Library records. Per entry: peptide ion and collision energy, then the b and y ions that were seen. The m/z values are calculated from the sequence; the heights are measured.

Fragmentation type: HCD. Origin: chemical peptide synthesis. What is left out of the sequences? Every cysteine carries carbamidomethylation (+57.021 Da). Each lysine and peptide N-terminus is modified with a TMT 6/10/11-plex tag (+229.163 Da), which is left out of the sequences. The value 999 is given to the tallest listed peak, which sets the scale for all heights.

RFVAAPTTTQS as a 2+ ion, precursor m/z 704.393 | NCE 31
335.156	230 "y3+"
386.271	190 "b1+"
387.745	300 "b5++"
436.204	130 "y4+"
436.271	360 "b6++"
486.795	539 "b7++"
533.340	80 "b2+"
537.319	849 "b8++"
587.843	769 "b9++"
632.408	200 "b3+"
634.304	559 "y6+"
651.872	30 "b10++"
703.445	400 "b4+"
774.482	999 "b5+"
871.535	10 "b6+"
972.583	220 "b7+"
1073.630	270 "b8+"
1174.678	50 "b9+"

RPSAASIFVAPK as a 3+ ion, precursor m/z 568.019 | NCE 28
237.168	270 "y2++"
272.686	90 "y3++"
356.719	10 "b5++"
376.276	120 "y1+"
395.755	10 "y5++"
400.235	70 "b6++"
456.777	290 "b7++"
473.328	999 "y2+"
530.311	809 "b8++"
544.366	470 "y3+"
579.845	909 "b9++"
615.364	819 "b10++"
643.434	180 "y4+"
790.502	70 "y5+"
799.462	30 "b6+"
912.546	80 "b7+"
1059.615	70 "b8+"
1158.683	30 "b9+"
1229.720	30 "b10+"

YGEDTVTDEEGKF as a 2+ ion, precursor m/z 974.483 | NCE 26
393.234	220 "b1+"
450.255	60 "b2+"
523.344	70 "y2+"
579.298	210 "b3+"
580.366	350 "y3+"
694.325	989 "b4+"
709.408	160 "y4+"
795.372	90 "b5+"
838.451	629 "y5+"
891.944	999 "b12++"
894.441	220 "b6+"
953.478	90 "y6+"
995.488	80 "b7+"
1054.525	190 "y7+"
1110.515	509 "b8+"
1153.594	80 "y8+"
1239.558	80 "b9+"
1254.641	420 "y9+"
1368.600	100 "b10+"
1369.668	80 "y10+"

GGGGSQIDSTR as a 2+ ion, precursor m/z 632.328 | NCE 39
175.119	460 "y1+"
276.167	100 "y2+"
287.192	90 "b1+"
344.213	40 "b2+"
363.199	999 "y3+"
401.235	50 "b3+"
458.256	90 "b4+"
478.226	50 "y4+"
545.288	150 "b5+"
673.347	500 "b6+"
786.431	120 "b7+"
901.458	599 "b8+"
920.443	40 "y9+"
977.465	60 "y10+"
988.490	50 "b9+"

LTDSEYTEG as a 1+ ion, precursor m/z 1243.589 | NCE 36
343.254	500 "b1+"
444.302	160 "b2+"
559.329	999 "b3+"
646.361	270 "b4+"
775.404	490 "b5+"
938.467	130 "b6+"
1039.515	50 "b7+"

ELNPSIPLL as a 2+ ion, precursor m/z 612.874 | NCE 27
245.186	50 "y2+"
342.239	919 "y3+"
455.323	10 "y4+"
472.297	20 "b2+"
586.340	100 "b3+"
770.425	140 "b5+"
883.509	999 "b6+"

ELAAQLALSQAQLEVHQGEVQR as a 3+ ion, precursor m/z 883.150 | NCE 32
175.119	154 "y1+"
303.178	82 "y2+"
359.213	124 "b1+"
402.246	134 "y3+"
427.217	247 "y7++"
472.297	103 "b2+"
476.752	103 "y8++"
531.289	41 "y4+"
541.273	72 "y9++"
543.334	216 "b3+"
588.310	432 "y5+"
597.815	113 "y10++"
614.371	247 "b4+"
661.844	72 "y11++"
697.363	144 "y12++"
716.369	463 "y6+"
742.430	999 "b5+"
761.392	51 "y13++"
804.908	124 "y14++"
853.427	803 "y7+"
855.514	566 "b6+"
861.450	134 "y15++"
896.969	41 "y16++"
926.551	917 "b7+"
952.496	453 "y8+"
953.511	154 "y17++"
966.541	103 "b16++"
1030.571	93 "b17++"
1039.635	463 "b8+"
1059.081	21 "b18++"
1081.538	607 "y9+"
1123.603	82 "b19++"
1126.667	206 "b9+"
1145.119	41 "y21++"
1194.623	432 "y10+"
1237.166	72 "b21++"
1254.725	51 "b10+"
1322.681	319 "y11+"
1325.763	103 "b11+"
1393.718	309 "y12+"
1453.821	62 "b12+"
1521.777	93 "y13+"
1566.905	21 "b13+"
1608.809	206 "y14+"
1695.948	31 "b14+"
1792.930	31 "y16+"
1795.016	21 "b15+"

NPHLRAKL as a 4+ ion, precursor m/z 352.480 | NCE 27
132.102	20 "y1+"
283.175	20 "b5+++"
289.666	70 "b3++"
322.885	60 "y6+++"
344.213	549 "b1+"
346.208	20 "b4++"
355.236	260 "y7+++"
358.753	230 "y4++"
415.295	999 "y5++"
425.940	50 "b7+++"
441.266	140 "b2+"
483.824	420 "y6++"
532.351	70 "y7++"
560.397	30 "y3+"
578.325	20 "b3+"

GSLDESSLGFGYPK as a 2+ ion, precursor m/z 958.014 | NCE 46
287.192	280 "b1+"
374.224	430 "b2+"
376.276	330 "y1+"
473.328	779 "y2+"
487.308	190 "b3+"
602.335	999 "b4+"
636.392	30 "y3+"
693.413	40 "y4+"
731.377	300 "b5+"
818.409	220 "b6+"
840.482	10 "y5+"
897.503	10 "y6+"
905.441	210 "b7+"
1018.525	50 "b8+"
1075.547	100 "b9+"

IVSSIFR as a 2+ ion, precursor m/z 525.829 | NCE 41
175.119	899 "y1+"
322.187	120 "y2+"
343.254	450 "b1+"
435.271	50 "y3+"
442.323	230 "b2+"
522.303	70 "y4+"
529.355	330 "b3+"
609.336	160 "y5+"
616.387	999 "b4+"
708.404	420 "y6+"
729.471	290 "b5+"

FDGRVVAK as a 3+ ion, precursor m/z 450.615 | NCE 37
353.198	190 "b4++"
376.276	380 "y1+"
377.239	70 "b1+"
401.279	20 "y5++"
402.732	30 "b5++"
429.790	999 "y6++"
447.313	509 "y2+"
452.266	40 "b6++"
487.303	70 "y7++"
487.785	30 "b7++"
492.266	569 "b2+"
546.381	290 "y3+"
549.287	80 "b3+"
645.450	150 "y4+"